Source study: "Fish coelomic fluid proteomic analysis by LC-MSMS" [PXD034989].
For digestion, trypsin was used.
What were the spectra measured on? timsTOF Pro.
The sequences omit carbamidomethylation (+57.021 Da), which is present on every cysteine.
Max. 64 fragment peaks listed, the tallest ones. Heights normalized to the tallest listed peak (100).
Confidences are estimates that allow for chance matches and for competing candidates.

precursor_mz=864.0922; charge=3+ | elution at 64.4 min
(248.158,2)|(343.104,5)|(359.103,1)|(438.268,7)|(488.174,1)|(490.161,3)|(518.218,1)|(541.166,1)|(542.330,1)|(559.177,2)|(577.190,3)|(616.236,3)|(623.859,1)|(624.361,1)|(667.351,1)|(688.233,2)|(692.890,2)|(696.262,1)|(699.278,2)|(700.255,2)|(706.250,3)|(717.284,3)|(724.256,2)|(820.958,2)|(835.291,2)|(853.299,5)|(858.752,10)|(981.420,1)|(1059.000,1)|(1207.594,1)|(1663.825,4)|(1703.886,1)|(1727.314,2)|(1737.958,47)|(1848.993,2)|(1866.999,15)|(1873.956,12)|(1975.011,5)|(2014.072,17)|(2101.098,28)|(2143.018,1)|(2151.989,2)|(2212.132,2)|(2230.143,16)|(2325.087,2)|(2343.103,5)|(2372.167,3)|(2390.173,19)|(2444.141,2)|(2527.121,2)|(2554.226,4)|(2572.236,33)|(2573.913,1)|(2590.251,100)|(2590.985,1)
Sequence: EACESFEPGSIHYRPVAIALDTK
Probability: 0.99
Molecular formula: C114H176N30O37S
Intensity explained: 73%
Bond coverage: 11 of 22
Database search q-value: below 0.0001
Neutral mass: 2589.255 Da
Peak labels: 248.158 y(2), 343.104 b(3)-H2O, 490.161 b(4), 542.330 y(10)++, 559.177 b(5)-H2O, 577.190 b(5), 623.859 y(11)++, 624.361 y(11)++ M+1, 696.262 a(6), 706.250 b(6)-H2O, 724.256 b(6), 820.958 y(15)++, 835.291 b(7)-H2O, 853.299 b(7), 1737.958 y(16), 1848.993 y(17)-H2O, 1866.999 y(17), 2014.072 y(18), 2101.098 y(19), 2212.132 y(20)-H2O, 2230.143 y(20), 2325.087 b(21)-H2O, 2343.103 b(21), 2372.167 y(21)-H2O, 2390.173 y(21), 2444.141 b(22), 2590.251 parent